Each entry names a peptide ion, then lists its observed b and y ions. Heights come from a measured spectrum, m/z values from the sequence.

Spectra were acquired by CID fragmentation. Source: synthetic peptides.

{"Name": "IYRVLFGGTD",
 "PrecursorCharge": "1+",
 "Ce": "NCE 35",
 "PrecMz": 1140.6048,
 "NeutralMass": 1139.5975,
 "moz": [433.256, 496.204, 532.324, 609.288, 645.408, 708.356, 792.477, 849.498, 864.457, 906.520, 1007.567, 1027.521],
 "I": [23, 4, 9, 4, 17, 5, 25, 15, 25, 16, 100, 14],
 "annotation": ["b3", "y5", "b4", "y6", "b5", "y7", "b6", "b7", "y8", "b8", "b9", "y9"]}

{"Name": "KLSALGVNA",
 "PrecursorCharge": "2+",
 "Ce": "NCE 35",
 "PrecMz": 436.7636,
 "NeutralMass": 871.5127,
 "moz": [204.098, 242.186, 285.684, 303.166, 329.218, 335.218, 360.188, 392.240, 400.255, 473.272, 513.340, 544.309, 570.361, 631.341, 669.429, 783.472],
 "I": [52, 6, 2, 4, 7, 21, 35, 74, 15, 11, 65, 7, 18, 7, 100, 14],
 "annotation": ["y2", "b2", "b6²⁺", "y3", "b3", "b7²⁺", "y4", "b8²⁺", "b4", "y5", "b5", "y6", "b6", "y7", "b7", "b8"]}

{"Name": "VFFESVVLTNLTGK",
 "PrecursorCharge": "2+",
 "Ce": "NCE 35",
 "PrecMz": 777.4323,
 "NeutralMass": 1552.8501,
 "moz": [247.144, 305.182, 394.213, 418.266, 523.255, 532.309, 610.287, 633.357, 654.364, 709.356, 727.898, 746.441, 808.424, 845.509, 921.508, 944.578, 1022.556, 1031.609, 1136.599, 1160.652, 1249.683, 1307.721, 1350.730, 1407.752],
 "I": [3, 11, 3, 8, 9, 46, 8, 75, 14, 38, 6, 67, 23, 100, 32, 18, 14, 26, 5, 11, 26, 17, 26, 2],
 "annotation": ["b2", "y3", "b3", "y4", "b4", "y5", "b5", "y6", "y12²⁺", "b6", "y13²⁺", "y7", "b7", "y8", "b8", "y9", "b9", "y10", "b10", "y11", "b11", "y12", "b12", "b13"]}

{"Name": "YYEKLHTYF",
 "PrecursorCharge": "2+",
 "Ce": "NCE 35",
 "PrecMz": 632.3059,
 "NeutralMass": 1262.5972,
 "moz": [327.134, 329.150, 430.197, 456.177, 468.235, 469.243, 549.766, 550.774, 567.256, 584.271, 680.340, 697.356, 808.435, 834.414, 935.462, 937.478, 1098.526, 1100.541],
 "I": [35, 24, 6, 16, 22, 4, 100, 20, 16, 6, 10, 14, 22, 37, 31, 59, 4, 4],
 "annotation": ["b2", "y2", "y3", "b3", "b7²⁺", "y7²⁺", "b8²⁺", "y8²⁺", "y4", "b4", "y5", "b5", "y6", "b6", "b7", "y7", "b8", "y8"]}

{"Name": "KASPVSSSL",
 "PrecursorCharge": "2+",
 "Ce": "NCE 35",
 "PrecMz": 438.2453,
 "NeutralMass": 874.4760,
 "moz": [132.102, 200.139, 219.134, 242.150, 285.666, 287.171, 306.166, 329.182, 372.698, 384.224, 393.198, 483.293, 492.266, 570.325, 589.319, 657.357, 676.351, 744.389, 747.388],
 "I": [14, 15, 41, 2, 1, 48, 23, 2, 13, 2, 60, 100, 3, 42, 58, 51, 16, 93, 1],
 "annotation": ["y1", "b2", "y2", "b5²⁺", "b6²⁺", "b3", "y3", "b7²⁺", "b8²⁺", "b4", "y4", "b5", "y5", "b6", "y6", "b7", "y7", "b8", "y8"]}

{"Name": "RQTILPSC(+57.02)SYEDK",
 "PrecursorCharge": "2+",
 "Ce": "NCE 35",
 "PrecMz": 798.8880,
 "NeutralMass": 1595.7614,
 "moz": [262.140, 285.167, 355.221, 386.215, 391.182, 398.737, 444.674, 493.200, 499.299, 522.269, 554.246, 603.800, 606.284, 612.383, 641.278, 668.322, 709.436, 720.837, 725.835, 888.340, 956.498, 985.393, 1043.530, 1098.477, 1206.594, 1211.561, 1312.609, 1335.636, 1440.667, 1450.663],
 "I": [8, 2, 1, 3, 4, 2, 7, 1, 13, 3, 7, 1, 3, 100, 8, 2, 6, 1, 4, 6, 9, 87, 10, 15, 20, 3, 2, 32, 3, 29],
 "annotation": ["y2", "b2", "b6²⁺", "b3", "y3", "b7²⁺", "y7²⁺", "y8²⁺", "b4", "b9²⁺", "y4", "b10²⁺", "y10²⁺", "b5", "y5", "b11²⁺", "b6", "y12²⁺", "b12²⁺", "y7", "b8", "y8", "b9", "y9", "b10", "y10", "y11", "b11", "y12", "b12"]}

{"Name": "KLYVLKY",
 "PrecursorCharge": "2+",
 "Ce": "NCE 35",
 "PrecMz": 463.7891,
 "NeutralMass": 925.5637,
 "moz": [182.081, 242.186, 310.176, 343.200, 373.252, 399.742, 405.250, 423.260, 504.318, 522.329, 617.402, 685.392, 745.497, 798.476],
 "I": [60, 26, 26, 1, 25, 2, 8, 20, 23, 14, 100, 83, 87, 76],
 "annotation": ["y1", "b2", "y2", "y5²⁺", "b6²⁺", "y6²⁺", "b3", "y3", "b4", "y4", "b5", "y5", "b6", "y6"]}

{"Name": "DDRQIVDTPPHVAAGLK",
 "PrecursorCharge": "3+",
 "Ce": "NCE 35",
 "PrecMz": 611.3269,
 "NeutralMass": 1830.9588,
 "moz": [348.214, 364.190, 387.162, 388.255, 396.740, 445.266, 459.293, 472.228, 495.790, 515.221, 520.754, 553.304, 558.361, 569.280, 602.838, 628.305, 637.810, 687.344, 695.420, 722.863, 723.409, 727.373, 758.381, 786.892, 792.473, 842.400, 843.434, 889.525, 943.448, 990.573, 1105.600],
 "I": [10, 1, 1, 2, 20, 58, 5, 6, 100, 3, 4, 2, 9, 2, 8, 8, 4, 3, 7, 2, 3, 12, 3, 8, 36, 69, 38, 13, 23, 2, 2],
 "annotation": ["y7²⁺", "b6²⁺", "b3", "y4", "y8²⁺", "y9²⁺", "y5", "b8²⁺", "y10²⁺", "b4", "b9²⁺", "y11²⁺", "y6", "b10²⁺", "y12²⁺", "b5", "b11²⁺", "b12²⁺", "y7", "b13²⁺", "y14²⁺", "b6", "b14²⁺", "b15²⁺", "y8", "b7", "b16²⁺", "y9", "b8", "y10", "y11"]}

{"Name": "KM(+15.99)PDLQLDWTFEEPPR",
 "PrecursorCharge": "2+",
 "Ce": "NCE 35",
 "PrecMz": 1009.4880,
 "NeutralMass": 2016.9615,
 "moz": [369.224, 488.217, 498.267, 601.301, 627.310, 696.337, 729.360, 765.883, 774.378, 825.379, 842.444, 871.923, 873.906, 875.426, 922.432, 945.441, 957.471, 1061.505, 1143.550, 1176.532, 1244.598, 1289.616, 1417.675, 1520.709, 1530.759, 1645.786, 1649.752, 1742.838, 1746.804, 1889.874],
 "I": [33, 7, 9, 3, 5, 2, 3, 6, 15, 2, 26, 27, 100, 24, 4, 33, 29, 52, 3, 31, 4, 29, 17, 12, 29, 3, 25, 73, 1, 3],
 "annotation": ["y3", "b4", "y4", "b5", "y5", "b11²⁺", "b6", "y12²⁺", "y6", "b13²⁺", "b7", "y14²⁺", "b14²⁺", "y7", "b15²⁺", "y15²⁺", "b8", "y8", "b9", "y9", "b10", "y10", "y11", "b12", "y12", "y13", "b13", "y14", "b14", "y15"]}

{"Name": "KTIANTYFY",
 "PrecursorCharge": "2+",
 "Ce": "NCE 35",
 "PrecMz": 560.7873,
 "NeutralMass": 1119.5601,
 "moz": [182.081, 329.150, 343.234, 396.716, 414.271, 470.250, 492.213, 528.314, 593.261, 629.362, 707.304, 778.341, 792.425, 891.425, 939.493],
 "I": [29, 42, 3, 3, 7, 13, 4, 8, 9, 6, 4, 5, 54, 1, 100],
 "annotation": ["y1", "y2", "b3", "b7²⁺", "b4", "b8²⁺", "y3", "b5", "y4", "b6", "y5", "y6", "b7", "y7", "b8"]}

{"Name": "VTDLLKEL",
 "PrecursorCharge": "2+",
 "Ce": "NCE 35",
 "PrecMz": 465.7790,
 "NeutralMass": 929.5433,
 "moz": [132.102, 201.123, 261.145, 308.207, 316.150, 365.721, 389.239, 400.232, 416.245, 429.234, 502.324, 542.318, 615.408, 670.413, 730.435, 799.456, 831.482],
 "I": [1, 35, 8, 1, 13, 3, 29, 10, 5, 18, 36, 30, 23, 11, 100, 36, 15],
 "annotation": ["y1", "b2", "y2", "y5²⁺", "b3", "y6²⁺", "y3", "b7²⁺", "y7²⁺", "b4", "y4", "b5", "y5", "b6", "y6", "b7", "y7"]}